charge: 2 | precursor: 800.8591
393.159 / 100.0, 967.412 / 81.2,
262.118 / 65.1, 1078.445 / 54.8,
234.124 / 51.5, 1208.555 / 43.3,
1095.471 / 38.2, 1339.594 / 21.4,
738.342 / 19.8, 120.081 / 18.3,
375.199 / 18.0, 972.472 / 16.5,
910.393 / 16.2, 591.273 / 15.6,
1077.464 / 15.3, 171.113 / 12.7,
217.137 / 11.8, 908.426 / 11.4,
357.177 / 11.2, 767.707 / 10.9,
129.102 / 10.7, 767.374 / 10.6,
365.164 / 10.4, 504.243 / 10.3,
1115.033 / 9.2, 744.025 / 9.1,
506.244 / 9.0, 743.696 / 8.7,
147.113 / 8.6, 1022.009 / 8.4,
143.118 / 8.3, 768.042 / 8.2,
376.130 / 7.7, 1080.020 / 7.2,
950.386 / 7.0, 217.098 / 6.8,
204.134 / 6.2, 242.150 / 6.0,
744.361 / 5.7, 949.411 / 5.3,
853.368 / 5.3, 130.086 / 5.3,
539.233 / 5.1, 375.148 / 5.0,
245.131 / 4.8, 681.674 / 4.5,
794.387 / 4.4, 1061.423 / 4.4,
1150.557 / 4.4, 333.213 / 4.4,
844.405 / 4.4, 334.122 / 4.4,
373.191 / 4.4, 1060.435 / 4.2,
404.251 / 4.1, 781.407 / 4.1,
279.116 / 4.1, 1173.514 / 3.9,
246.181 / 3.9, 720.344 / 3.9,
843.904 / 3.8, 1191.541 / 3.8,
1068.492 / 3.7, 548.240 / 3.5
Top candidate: NFMIQGGDFSEGNGK
ID confidence: 99%
Modifications: none; Elemental formula: C68H101N19O24S; Calculated mass: 1599.6988 Da; Precursor error: +3.1 ppm; Backbone bonds with an ion: 12 of 14; Protein: NK-tumor recognition protein (NKTR, P30414); Protein positions: 70-84; Order not fixed by the main ion series: N1-F2, G12-N13
Interpreted peaks: imm. F 120.081, y1-H2O 129.102, y1-NH3 130.086, y1 147.113, y2 204.134, MI-CO internal 217.137, a2 234.124, IQ internal 242.150, MI internal 245.131, b2 262.118, FM internal 279.116, a3 365.164, MIQ internal 373.191, b3-H2O 375.148, y4 375.199, b3-NH3 376.130, b3 393.159, y5 504.243, b4 506.244, y11-H2O²⁺ 539.233, y11²⁺ 548.240, y6 591.273, y7 738.342, y8 853.368, y9 910.393, y10-NH3 950.386, y10 967.412, y11-H2O 1077.464, y11-NH3 1078.445, y11 1095.471, y12 1208.555, y13 1339.594

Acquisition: Sample organism: Homo sapiens. Sample details: strain: HEK293T; material: cells. The proteins were cleaved with trypsin. Fragmentation technique: HCD.